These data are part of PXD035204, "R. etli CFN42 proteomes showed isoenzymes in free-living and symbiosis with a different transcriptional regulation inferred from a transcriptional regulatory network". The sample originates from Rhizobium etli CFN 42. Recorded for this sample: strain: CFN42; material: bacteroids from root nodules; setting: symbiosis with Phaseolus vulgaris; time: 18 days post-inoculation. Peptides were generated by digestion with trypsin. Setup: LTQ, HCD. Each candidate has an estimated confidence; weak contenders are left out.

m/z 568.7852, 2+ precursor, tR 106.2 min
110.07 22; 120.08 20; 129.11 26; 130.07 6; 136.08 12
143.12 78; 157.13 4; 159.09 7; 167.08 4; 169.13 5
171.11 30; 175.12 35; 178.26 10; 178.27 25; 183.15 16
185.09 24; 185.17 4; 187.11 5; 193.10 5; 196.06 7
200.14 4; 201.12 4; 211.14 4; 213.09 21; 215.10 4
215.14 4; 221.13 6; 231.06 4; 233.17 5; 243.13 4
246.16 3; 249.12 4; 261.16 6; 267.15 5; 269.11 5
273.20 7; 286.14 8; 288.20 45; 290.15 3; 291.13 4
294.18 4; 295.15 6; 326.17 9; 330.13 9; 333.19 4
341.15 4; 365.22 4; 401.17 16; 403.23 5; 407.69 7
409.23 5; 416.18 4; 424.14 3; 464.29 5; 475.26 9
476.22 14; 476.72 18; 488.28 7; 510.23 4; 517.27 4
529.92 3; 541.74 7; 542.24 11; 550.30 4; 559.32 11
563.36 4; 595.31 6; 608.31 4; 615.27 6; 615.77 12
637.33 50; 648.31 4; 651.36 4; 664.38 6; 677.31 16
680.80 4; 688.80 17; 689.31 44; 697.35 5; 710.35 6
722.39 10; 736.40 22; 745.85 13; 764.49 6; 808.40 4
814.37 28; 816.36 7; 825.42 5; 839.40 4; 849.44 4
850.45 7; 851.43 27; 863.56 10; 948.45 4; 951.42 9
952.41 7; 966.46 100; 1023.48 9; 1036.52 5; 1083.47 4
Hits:
1) AVDDVSFDIR (very strong, 99%)
Chemical formula: C49H77N13O18; Calculated mass: 1135.5510 Da; Precursor error: +4.3 ppm; Backbone bonds with an ion: 8 of 9; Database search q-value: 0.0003; Source protein: Probable oligopeptide ABC transporter, ATP-binding protein (RHE_PE00042, Q2K035); Protein positions: 335-344; Protein's organism: Rhizobium etli
Annotated peaks: 175.12 y1 +R, 288.20 y2 +I, 403.23 y3 +D, 550.30 y4 +F, 637.33 y5 +S, 736.40 y6 +V, 851.43 y7 +D, 966.46 y8 +D, 171.11 b2 +AV, 286.14 b3 +D, 401.17 b4 +D, 948.45 y8-H2O, 143.12 a2, 330.13 int(VDD), 120.08 immonium F
Another precursor seems to contribute: DPIFFMHHC(cam)NIDR, 3+, precursor 567.93. Ions: 213.09 b2, 290.15 y2, 326.17 b3, 517.27 y4, 677.31 y5, 814.37 y6